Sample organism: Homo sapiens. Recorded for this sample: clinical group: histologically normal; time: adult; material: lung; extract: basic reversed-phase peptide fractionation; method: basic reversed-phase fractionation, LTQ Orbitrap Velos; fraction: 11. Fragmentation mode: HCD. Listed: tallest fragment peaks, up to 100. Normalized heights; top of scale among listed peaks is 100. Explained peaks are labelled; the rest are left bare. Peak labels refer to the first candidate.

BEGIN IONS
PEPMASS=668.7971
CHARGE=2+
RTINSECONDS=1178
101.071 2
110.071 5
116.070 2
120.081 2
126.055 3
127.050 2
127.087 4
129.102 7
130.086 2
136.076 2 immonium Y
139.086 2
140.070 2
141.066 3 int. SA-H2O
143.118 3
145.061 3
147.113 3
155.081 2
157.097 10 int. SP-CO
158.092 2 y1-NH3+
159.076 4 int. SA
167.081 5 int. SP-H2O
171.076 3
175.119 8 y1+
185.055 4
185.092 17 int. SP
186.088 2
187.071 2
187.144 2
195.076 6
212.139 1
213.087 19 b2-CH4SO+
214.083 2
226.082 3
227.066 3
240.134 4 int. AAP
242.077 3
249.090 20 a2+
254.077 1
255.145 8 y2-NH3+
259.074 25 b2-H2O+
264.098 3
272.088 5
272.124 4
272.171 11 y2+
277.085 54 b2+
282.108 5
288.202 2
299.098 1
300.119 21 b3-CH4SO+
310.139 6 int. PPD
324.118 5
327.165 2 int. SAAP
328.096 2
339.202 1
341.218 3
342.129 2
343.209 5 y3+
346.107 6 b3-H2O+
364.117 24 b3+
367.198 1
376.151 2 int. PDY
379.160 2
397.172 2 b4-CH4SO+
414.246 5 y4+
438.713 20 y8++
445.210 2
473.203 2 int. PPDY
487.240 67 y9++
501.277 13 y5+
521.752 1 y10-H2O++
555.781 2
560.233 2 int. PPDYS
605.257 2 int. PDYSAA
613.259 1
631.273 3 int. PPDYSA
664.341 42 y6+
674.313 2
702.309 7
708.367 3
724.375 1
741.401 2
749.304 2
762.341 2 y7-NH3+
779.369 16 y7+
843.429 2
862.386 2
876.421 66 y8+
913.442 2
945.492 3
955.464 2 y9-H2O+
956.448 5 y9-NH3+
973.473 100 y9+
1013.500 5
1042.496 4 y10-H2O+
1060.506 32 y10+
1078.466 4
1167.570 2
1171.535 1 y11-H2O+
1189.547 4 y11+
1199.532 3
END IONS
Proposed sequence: M(ox)ESPPDYSAAPR
How sure: very strong
Elemental formula: C56H85N15O21S; Theoretical neutral mass: 1335.5765 Da; Precursor error: +2.3 ppm; Cleavages seen: 11 of 11; Species: Homo sapiens; Residues whose order the peaks leave open: none